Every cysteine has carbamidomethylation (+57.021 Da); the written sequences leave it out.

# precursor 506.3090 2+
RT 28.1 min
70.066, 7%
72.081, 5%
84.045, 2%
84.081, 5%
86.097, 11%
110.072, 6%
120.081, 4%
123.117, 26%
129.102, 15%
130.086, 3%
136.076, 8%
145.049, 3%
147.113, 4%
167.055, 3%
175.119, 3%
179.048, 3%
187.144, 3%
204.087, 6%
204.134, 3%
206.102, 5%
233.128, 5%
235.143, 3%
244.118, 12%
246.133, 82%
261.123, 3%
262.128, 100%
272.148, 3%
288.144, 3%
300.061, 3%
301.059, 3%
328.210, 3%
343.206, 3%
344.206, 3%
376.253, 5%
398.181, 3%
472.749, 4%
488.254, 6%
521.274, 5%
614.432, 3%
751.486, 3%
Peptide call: (+26.02)-YAHVVLRK
Reliability: very low, 30%
Competing matches: none found
Precursor neutral mass: 1010.603 Da
Explained peaks: y1-H2O 129.102; Imm-L/I 86.097; Imm-Y 136.076; Imm-H 110.072; y6²⁺ 376.253; Imm-K-NH3 84.081; Imm-V 72.081; a2 233.128; y1 147.113; y5 614.432; b3 398.181; y6 751.486; y1-NH3 130.086; b2 261.123

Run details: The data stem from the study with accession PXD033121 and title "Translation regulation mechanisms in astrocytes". The sample was taken from Mus musculus. Enzymatic digestion was performed using trypsin. The spectra come from Q Exactive HF, and fragmentation was by HCD.